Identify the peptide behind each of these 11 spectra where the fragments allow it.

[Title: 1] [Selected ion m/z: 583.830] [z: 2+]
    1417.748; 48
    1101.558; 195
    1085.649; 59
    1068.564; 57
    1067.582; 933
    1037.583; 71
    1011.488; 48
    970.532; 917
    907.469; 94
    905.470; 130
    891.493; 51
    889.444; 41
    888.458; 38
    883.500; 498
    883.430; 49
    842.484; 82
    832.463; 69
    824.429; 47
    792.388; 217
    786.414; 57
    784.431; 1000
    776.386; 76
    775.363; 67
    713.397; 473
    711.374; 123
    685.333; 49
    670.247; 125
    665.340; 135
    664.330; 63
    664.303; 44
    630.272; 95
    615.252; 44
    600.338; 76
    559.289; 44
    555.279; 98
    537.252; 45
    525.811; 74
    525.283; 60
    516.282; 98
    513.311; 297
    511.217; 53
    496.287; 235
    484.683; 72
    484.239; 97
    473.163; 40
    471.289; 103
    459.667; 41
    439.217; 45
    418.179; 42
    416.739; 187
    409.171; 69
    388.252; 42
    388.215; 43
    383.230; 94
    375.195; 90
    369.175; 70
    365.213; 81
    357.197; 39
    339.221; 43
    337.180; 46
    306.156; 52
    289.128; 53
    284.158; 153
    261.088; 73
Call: VPSVAEAPQLR
Chance of being right: 0.99
Chemical formula: C51H87N15O16
Theoretical neutral mass: 1165.6455 Da
Protein: KN motif and ankyrin repeat domain-containing protein 2 (KANK2, Q63ZY3)
Location: 538-548
Organism: Homo sapiens
Identified fragments:
mz,ion
284.158,b3
357.197,y6++
365.213,b4-H2O
369.175,int. AEAP
383.230,b4
484.239,int. PSVAE
496.287,y4-NH3
513.311,y4
525.283,y10-H2O++
555.279,int. PSVAEA
713.397,y6
784.431,y7
883.500,y8
970.532,y9
1067.582,y10

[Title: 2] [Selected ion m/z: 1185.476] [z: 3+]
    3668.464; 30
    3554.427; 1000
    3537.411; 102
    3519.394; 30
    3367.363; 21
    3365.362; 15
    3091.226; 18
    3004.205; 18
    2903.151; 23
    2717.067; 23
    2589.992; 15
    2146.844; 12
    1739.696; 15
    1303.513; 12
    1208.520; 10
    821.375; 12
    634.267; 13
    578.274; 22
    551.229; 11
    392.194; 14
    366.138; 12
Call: GMQFSTWDNDNDKFEGNC(cam)AEQDGSGWWMNK
Chance of being right: 0.90
Chemical formula: C151H208N42O53S3
Theoretical neutral mass: 3553.4034 Da
Protein: Fibrinogen gamma chain (FGG, P02679)
Location: 335-364
Organism: Homo sapiens
Specificity: one end was not made by the enzyme
Identified fragments:
mz,ion
392.194,y3
551.229,b5
578.274,y4
634.267,b6-H2O
821.375,y6
1208.520,y10
1739.696,y15
2146.844,b18
2589.992,b22
2717.067,y23
2903.151,y24
3004.205,y25
3091.226,y26
3554.427,precursor

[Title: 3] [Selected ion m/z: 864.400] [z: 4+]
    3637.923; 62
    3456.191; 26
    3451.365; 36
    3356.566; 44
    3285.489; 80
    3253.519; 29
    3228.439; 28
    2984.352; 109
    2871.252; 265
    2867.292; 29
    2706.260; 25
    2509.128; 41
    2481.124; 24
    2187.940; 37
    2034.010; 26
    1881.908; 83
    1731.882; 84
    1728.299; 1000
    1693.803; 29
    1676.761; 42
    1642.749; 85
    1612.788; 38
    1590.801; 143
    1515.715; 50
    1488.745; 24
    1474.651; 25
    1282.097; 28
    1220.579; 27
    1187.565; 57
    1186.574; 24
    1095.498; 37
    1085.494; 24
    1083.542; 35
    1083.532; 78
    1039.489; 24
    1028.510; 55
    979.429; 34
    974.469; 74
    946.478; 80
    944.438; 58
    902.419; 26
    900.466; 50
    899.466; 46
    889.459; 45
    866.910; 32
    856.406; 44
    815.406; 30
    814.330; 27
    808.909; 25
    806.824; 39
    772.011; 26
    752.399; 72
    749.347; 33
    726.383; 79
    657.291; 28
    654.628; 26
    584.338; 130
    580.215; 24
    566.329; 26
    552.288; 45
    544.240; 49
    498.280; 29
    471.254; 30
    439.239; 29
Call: AVGDKLPEC(cam)EADDGC(cam)PKPPEIAHGYVEHSVR, carrying a sodium ion in place of a proton (+21.982 Da) at an undetermined site
Chance of being right: 0.40
Identified fragments:
mz,ion
471.254,b5
498.280,y4
566.329,b6-H2O
584.338,b6
654.628,b18+++
726.383,y6
889.459,y7
899.466,y16-H2O++
946.478,y8
1083.532,y9
1085.494,y19++
1095.498,y29+++
1590.801,y14
1642.749,y29++
2187.940,b20
2481.124,a23
2509.128,b23
2871.252,y25
2984.352,y26

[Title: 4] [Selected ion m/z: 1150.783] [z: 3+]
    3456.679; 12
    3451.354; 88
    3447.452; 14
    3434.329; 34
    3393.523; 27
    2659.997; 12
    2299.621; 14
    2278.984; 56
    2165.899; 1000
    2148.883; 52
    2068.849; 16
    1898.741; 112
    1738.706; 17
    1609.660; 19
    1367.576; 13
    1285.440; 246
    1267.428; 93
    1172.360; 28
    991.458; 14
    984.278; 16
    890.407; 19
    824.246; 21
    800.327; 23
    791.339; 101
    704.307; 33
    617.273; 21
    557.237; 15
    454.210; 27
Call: C(cys)EDIDEC(cam)STIPGIC(cam)EGGEC(cam)TNTVSSYFC(cam)K
Chance of being right: 0.80
Identified fragments:
mz,ion
454.210,y3
557.237,int. PGIC(cam)E
617.273,y4
704.307,y5
791.339,y6
824.246,b6
890.407,y7
984.278,b7
991.458,y8
1172.360,b9
1267.428,b10-H2O
1285.440,b10
1609.660,y14
1738.706,y15
1898.741,y16
2068.849,y18
2148.883,y19-NH3
2165.899,y19
2278.984,y20
2659.997,b23

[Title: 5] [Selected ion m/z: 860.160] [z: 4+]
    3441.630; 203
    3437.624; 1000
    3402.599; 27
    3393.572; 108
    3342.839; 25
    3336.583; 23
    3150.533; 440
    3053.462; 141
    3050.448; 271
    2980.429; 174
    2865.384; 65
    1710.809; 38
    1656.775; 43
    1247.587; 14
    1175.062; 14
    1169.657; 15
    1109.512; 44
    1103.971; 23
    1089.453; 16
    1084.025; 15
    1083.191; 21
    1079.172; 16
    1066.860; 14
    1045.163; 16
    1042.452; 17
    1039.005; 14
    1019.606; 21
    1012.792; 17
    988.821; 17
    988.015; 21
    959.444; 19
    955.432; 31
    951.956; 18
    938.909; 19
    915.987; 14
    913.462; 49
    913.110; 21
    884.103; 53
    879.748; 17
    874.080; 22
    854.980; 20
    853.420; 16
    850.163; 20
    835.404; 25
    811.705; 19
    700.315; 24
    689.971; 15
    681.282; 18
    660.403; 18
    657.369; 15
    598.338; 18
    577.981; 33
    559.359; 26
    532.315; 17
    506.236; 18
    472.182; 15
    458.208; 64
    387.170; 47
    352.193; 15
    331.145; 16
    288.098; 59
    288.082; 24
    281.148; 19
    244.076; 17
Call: (+26)-TC(cam)VADESAENC(cam)DKSLHTLFGDKLC(cam)TVATLR
Chance of being right: 0.35
Identified fragments:
mz,ion
288.098,b2
331.145,int. C(cam)VA
387.170,b3
458.208,b4
559.359,y5
577.981,y15+++
660.403,y6
2865.384,y25
2980.429,y26
3150.533,y28
3437.624,precursor

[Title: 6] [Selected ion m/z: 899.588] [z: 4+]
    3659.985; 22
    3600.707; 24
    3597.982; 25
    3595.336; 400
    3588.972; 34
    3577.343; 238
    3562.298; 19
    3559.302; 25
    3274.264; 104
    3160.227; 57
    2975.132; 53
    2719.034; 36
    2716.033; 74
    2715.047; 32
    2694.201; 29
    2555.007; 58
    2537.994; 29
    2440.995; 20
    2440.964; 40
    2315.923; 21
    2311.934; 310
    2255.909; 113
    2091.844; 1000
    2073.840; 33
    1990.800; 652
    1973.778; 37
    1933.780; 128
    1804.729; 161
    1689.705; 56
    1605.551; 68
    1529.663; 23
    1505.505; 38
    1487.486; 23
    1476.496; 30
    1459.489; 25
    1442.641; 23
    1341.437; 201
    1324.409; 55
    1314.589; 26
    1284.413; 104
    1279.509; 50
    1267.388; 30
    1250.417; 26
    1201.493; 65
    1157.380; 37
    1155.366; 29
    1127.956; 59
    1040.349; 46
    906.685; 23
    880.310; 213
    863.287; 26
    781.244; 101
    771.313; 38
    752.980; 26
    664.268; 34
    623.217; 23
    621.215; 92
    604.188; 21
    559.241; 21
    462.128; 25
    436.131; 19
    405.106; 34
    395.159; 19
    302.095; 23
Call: C(cys)VNGQC(cam)VC(cam)DEGYTGEDC(cam)SQLRC(cam)PNDC(cam)HSR
Chance of being right: 0.85
Chemical formula: C135H211N47O55S7
Theoretical neutral mass: 3594.3204 Da
Protein: Tenascin (TNC, P24821)
Location: 418-446
Organism: Homo sapiens
Identified fragments:
mz,ion
405.106,int. C(cam)DE
436.131,b3
462.128,int. C(cam)DEG
559.241,y4
604.188,b5-NH3
621.215,b5
664.268,y16+++
771.313,y19+++
781.244,b6
863.287,b7-NH3
880.310,b7
1040.349,b8
1127.956,y18++
1155.366,b9
1201.493,y9
1267.388,b10-NH3
1284.413,b10
1314.589,y10
1324.409,b11-NH3
1341.437,b11
1442.641,y11
1487.486,b12-NH3
1529.663,y12
1605.551,b13
1689.705,y13
1804.729,y14
1933.780,y15
1973.778,y16-NH3
1990.800,y16
2073.840,y17-H2O
2091.844,y17
2311.934,y19
2440.964,y20
2537.994,y21-H2O
2716.033,y22
2975.132,y24
3160.227,y26
3274.264,y27
3595.336,precursor

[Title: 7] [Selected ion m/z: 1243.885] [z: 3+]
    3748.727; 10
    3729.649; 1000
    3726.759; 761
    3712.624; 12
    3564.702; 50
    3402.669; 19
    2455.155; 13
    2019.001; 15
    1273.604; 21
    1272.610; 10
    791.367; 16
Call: GPQGHQGPAGP(ox)PGPP(ox)GPP(ox)GPP(ox)GVSGGGYDFGYDGDFYR
Chance of being right: 0.10
Close rivals: GPQGHQGPAGPPGPP(ox)GPP(ox)GP(ox)P(ox)GVSGGGYDFGYDGDFYR (confidence 0.10); GPQGHQGPAGPP(ox)GPP(ox)GPP(ox)GP(ox)PGVSGGGYDFGYDGDFYR (confidence 0.10); GPQGHQGPAGP(ox)P(ox)GPP(ox)GPP(ox)GPPGVSGGGYDFGYDGDFYR (confidence 0.10)
Localization is not certain.
Identified fragments for the first candidate:
mz,ion
3729.649,precursor

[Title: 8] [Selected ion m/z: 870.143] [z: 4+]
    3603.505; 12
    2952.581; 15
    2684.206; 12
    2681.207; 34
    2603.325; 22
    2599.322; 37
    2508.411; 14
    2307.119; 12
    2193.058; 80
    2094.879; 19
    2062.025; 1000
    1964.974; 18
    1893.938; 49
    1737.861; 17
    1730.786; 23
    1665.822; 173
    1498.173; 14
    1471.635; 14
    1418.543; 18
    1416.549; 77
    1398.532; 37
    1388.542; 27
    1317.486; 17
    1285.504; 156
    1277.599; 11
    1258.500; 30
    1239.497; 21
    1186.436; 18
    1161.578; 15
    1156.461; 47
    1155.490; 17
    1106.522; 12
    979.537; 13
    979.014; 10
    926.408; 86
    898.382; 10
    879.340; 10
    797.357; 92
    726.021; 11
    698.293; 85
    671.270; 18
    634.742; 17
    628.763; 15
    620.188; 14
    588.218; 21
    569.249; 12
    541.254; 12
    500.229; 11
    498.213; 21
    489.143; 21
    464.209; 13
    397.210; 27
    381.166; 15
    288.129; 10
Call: SHC(cam)IAEVEN(deam)DEMPADLPSLAADFVESKDVC(cam)K
Chance of being right: 0.85
Chemical formula: C146H229N37O55S3
Theoretical neutral mass: 3476.5422 Da
Protein: Albumin (ALB, P02768)
Location: 311-341
Organism: Homo sapiens
Identified fragments:
mz,ion
397.210,int. PADL
498.213,b4
541.254,a5
569.249,b5
634.742,b11-NH3++
698.293,b6
797.357,b7
926.408,b8
1156.461,b10
1285.504,b11
1388.542,a12
1398.532,b12-H2O
1416.549,b12
1665.822,y15
1893.938,y17
1964.974,y18
2062.025,y19
2193.058,y20
2681.207,y24

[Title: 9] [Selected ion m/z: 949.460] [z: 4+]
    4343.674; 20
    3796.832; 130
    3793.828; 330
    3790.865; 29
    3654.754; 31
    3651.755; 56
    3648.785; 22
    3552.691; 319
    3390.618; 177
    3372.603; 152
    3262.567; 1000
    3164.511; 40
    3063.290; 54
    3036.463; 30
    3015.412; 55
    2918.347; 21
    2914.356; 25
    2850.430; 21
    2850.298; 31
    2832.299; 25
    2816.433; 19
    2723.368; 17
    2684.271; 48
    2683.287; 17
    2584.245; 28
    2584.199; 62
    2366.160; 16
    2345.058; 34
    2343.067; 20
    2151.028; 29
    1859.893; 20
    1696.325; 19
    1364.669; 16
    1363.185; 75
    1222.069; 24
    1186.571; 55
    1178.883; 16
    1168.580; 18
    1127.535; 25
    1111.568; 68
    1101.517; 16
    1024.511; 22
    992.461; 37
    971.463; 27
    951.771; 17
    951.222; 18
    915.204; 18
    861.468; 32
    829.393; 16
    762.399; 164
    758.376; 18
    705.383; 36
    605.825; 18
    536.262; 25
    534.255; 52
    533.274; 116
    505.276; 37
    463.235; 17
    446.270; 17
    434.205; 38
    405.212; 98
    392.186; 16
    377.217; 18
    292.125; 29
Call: AAVYQPQPHPQPPPYGHC(cam)VTDSGVVYSVGMQWLK via the M+1 peak
Chance of being right: 0.75
Close rivals: AAVYQPQPHPQ(deam)PPPYGHC(cam)VTDSGVVYSVGMQWLK (confidence 0.05)
The 1 Da shift has two readings: isotope or deamidation.
Identified fragments for the first candidate:
mz,ion
377.217,a4
405.212,b4
446.270,y3
505.276,a5
533.274,b5
605.825,y10++
705.383,y5
758.376,b7
762.399,y6
861.468,y7
1111.568,y9
1178.883,b32+++
2584.199,b24
2683.287,b25
2684.271,b25 iso1
3015.412,b28-NH3
3036.463,y27
3164.511,y28
3372.603,y30-NH3
3552.691,y31
3651.755,y32
3793.828,precursor

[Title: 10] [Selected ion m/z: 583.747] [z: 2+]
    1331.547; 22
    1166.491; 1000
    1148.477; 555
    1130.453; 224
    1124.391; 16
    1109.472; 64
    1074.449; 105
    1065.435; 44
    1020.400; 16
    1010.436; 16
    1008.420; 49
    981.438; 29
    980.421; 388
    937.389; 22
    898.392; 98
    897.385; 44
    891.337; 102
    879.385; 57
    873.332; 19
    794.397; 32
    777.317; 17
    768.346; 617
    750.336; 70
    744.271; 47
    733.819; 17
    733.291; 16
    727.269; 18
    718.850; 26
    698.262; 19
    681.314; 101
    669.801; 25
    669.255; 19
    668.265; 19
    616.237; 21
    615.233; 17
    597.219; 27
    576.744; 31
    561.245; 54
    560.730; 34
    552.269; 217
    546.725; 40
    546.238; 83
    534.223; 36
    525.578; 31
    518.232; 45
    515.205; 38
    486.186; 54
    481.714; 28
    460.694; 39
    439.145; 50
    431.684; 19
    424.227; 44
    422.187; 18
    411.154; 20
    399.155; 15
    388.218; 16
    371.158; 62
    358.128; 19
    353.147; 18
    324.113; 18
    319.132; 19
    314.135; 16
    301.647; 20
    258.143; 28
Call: GET(-h2o)ESEEFEK
Chance of being right: 0.85
Chemical formula: C49H71N11O22
Theoretical neutral mass: 1165.4775 Da
Protein: Caldesmon (CALD1, Q05682)
Location: 544-553
Organism: Homo sapiens
Identified fragments:
mz,ion
258.143,y2-H2O
371.158,a4
399.155,b4
481.714,y8-H2O++
486.186,b5
546.238,y9-H2O++
546.725,y9-NH3++
552.269,y4
597.219,b6-H2O
615.233,b6
681.314,y5
744.271,b7
750.336,y6-H2O
768.346,y6
873.332,b8-H2O
879.385,y7-H2O
891.337,b8
897.385,y7
980.421,y8
1020.400,b9
1109.472,y9
1166.491,precursor

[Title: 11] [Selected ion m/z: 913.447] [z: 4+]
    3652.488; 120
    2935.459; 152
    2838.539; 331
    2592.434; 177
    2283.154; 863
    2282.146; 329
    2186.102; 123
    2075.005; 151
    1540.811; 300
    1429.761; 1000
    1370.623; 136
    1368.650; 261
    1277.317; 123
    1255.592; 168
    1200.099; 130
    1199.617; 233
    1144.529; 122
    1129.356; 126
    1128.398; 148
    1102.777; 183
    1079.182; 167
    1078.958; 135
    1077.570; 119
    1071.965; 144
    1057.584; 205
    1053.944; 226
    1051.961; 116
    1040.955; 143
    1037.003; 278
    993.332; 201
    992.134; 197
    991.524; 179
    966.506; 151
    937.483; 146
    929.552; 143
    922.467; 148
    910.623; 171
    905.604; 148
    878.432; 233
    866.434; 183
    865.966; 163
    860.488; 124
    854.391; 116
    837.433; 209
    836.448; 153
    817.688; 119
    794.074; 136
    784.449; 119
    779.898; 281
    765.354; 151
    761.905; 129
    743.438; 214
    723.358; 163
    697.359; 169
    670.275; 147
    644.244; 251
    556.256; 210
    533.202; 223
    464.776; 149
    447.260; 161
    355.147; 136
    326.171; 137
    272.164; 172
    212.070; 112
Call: GMNALHVLEMSANPLDNN(deam)GIEPGAFEGVTVFHIR
Chance of being right: 0.80
Identified fragments:
mz,ion
326.171,int. PLD
447.260,int. VTVF
464.776,y8++
723.358,b7
779.898,y14++
836.448,b8
866.434,y32++++
922.467,y17++
1037.003,y19++
1057.584,y9
1368.650,b13
1429.761,y13
1540.811,y14-H2O
2075.005,b20-H2O
2186.102,y20
2283.154,y21

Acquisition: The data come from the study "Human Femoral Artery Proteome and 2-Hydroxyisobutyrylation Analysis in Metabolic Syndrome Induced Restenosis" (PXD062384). The sample was prepared from Homo sapiens. Tissue ground in liquid nitrogen, lysed in Triton X-100 buffer with protease inhibitors, acetone precipitated, trypsin digested, reduced and alkylated, desalted on Strata X SPE; Khib peptide enrichment for the modification analysis; timsTOF Pro LC-MS/MS. Digested with trypsin. Source instrument: timsTOF Pro. Multiply charged fragments may be listed at their singly charged m/z, since the data were charge-deconvoluted.